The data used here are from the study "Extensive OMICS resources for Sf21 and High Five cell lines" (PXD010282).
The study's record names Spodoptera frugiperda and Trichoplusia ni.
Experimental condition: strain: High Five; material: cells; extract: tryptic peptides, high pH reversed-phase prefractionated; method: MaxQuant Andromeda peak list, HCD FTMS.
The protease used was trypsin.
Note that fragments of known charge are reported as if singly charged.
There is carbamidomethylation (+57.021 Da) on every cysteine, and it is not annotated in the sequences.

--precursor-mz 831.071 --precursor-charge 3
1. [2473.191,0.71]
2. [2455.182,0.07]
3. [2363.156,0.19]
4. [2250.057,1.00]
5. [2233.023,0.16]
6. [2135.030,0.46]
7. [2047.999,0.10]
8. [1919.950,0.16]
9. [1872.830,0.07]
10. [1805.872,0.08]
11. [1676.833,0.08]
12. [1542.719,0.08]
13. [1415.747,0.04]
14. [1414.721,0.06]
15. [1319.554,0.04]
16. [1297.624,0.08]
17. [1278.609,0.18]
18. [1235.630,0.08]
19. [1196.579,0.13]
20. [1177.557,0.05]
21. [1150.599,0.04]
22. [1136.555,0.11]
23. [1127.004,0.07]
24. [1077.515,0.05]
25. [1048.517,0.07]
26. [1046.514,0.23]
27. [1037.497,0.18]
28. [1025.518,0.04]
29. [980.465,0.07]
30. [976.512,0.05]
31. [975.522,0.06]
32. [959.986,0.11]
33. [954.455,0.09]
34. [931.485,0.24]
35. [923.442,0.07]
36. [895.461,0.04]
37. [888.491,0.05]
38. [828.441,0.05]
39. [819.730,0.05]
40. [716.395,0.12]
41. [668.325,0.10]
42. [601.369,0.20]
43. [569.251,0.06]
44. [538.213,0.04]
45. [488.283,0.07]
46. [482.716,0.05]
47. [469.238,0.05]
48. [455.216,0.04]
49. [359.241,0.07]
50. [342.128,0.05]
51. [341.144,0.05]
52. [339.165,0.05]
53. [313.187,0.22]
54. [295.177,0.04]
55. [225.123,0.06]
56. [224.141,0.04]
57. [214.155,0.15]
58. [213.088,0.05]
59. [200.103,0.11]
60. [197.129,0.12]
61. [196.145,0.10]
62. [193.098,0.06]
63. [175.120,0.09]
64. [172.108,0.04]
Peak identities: y1 175.120, a2 214.155, b2-H2O 224.141, b2-NH3 225.123, b3-H2O 339.165, y3 359.241, y4 488.283, y5 601.369, b6-H2O 668.325, y6 716.395, y8 931.485, b8-NH3 954.455, y16++ 959.986, y9 1046.514, y10 1177.557, b10-NH3 1196.579, y11 1278.609, b11-NH3 1297.624, b13-H2O 1542.719, y14 1676.833, y15 1805.872, b16-H2O 1872.830, y17 2047.999, y18 2135.030, y19-NH3 2233.023, y19 2250.057, y20 2363.156
Putative IDs:
1. QLDSELERLETMDTNDLEAIR (very high, 99%)
PTMs: none
Explained intensity: 57%
Cleavages seen: 16 of 20
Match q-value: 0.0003
Source protein: Thioredoxin domain-containing protein 9 (LOC113491665, A0A7E5V8D0)
Organism: Trichoplusia ni